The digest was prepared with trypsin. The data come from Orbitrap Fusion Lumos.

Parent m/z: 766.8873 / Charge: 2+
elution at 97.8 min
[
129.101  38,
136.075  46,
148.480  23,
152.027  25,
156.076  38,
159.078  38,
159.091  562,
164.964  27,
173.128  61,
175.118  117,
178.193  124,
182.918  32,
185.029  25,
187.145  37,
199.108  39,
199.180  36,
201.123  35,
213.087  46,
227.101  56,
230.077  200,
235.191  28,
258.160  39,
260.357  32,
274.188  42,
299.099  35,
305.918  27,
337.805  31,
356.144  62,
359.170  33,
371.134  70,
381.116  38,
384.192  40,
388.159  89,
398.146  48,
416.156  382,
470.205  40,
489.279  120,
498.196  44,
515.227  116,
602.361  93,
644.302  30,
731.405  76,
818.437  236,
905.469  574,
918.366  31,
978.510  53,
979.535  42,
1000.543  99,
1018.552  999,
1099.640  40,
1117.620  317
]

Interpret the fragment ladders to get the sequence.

The precursor ion at m/z 766.8873 carries charge 2+, so its neutral mass is 1531.760 Da.

The y ladder begins at 19.018 (water plus a proton) and is read from the C-terminus:
y1 175.118: +156.100 = R
y2 274.188: +99.070 = V
y4 489.279: +215.091 = a gap consistent with N + T, or Q + S
y5 602.361: +113.082 = L/I
y6 731.405: +129.044 = E
y7 818.437: +87.032 = S
y8 905.469: +87.032 = S
y9 1018.552: +113.083 = L/I
y10 1117.620: +99.068 = V
Going from the last y ion to the whole peptide (MH+): 415.15 = a gap, left open

b series read N-terminus first; origin at a proton (1.007):
b2 230.077: +229.070 = a gap consistent with D + N
b3 416.156: +186.079 = W
b4 515.227: +99.071 = V

These steps get as far as <gap 229.070>WVLSSEL<gap 215.091>VR, leaving the gaps open. I and L are not distinguished.

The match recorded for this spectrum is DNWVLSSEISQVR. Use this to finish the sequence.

Gap 229.070 -> DN (229.070)
Gap 215.091 -> SQ (215.091)
Peptide mass: 1531.763 Da (calculated).

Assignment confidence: 0.99
Ion assignments: 175.12 [y1], 274.19 [y2], 489.28 [y4], 602.36 [y5], 731.41 [y6], 818.44 [y7], 905.47 [y8], 1018.55 [y9], 1117.62 [y10], 230.08 [b2], 416.16 [b3], 515.23 [b4], 1000.54 [y9-H2O], 398.15 [b3-H2O], 498.20 [b4-NH3], 388.16 [a3], 173.13 [internal LS-CO], 201.12 [internal LS], 159.09 [imm W]